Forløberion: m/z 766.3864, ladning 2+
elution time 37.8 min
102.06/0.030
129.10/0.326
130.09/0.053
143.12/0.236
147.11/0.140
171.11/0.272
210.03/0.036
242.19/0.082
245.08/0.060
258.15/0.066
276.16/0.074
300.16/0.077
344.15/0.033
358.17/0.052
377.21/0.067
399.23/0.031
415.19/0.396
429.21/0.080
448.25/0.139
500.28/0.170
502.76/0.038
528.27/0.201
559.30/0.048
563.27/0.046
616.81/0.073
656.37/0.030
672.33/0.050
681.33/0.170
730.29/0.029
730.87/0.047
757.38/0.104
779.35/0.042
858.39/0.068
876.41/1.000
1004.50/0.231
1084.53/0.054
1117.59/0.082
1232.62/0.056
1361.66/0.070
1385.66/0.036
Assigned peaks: 147.11 y1, 276.16 y2, 377.21 y3, 448.25 y4, 563.27 y5, 779.35 y7, 876.41 y8, 1004.50 y9, 502.76 y9++, 1117.59 y10, 559.30 y10++, 1232.62 y11, 616.81 y11++, 1361.66 y12, 681.33 y12++, 730.87 y13++, 171.11 b2, 300.16 b3, 415.19 b4, 528.27 b5, 656.37 b6, 1084.53 b10, 1385.66 b13, 129.10 y1-H2O, 130.09 y1-NH3, 258.15 y2-H2O, 858.39 y8-H2O, 672.33 y12-H2O++, 143.12 a2, 500.28 a5, 757.38 precursor-H2O++, 242.19 internal LK, 245.08 internal ED, 344.15 internal VED, 358.17 internal EDL, 102.06 imm. E
Match: AVEDLKPSEDATEK
Estimated confidence: 99%
Lower-ranked matches: nothing close
Calculated monoisotopic mass: 1530.7413 Da | Error: +11.0 ppm | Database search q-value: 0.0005 | Source protein: Preprotein translocase subunit YajC (yajC, A0AB35FX88) | Location: 94-107 | Protein's organism: Leuconostoc gelidum | Specificity: one end was not made by the enzyme | Residues whose order the peaks leave open: S8-E9

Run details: Experimental condition: material: bacterial cells; medium: meat simulation medium; time: exponential growth phase. The proteins had been digested by trypsin. MS2 spectra: HCD, acquired on Q Exactive HF-X.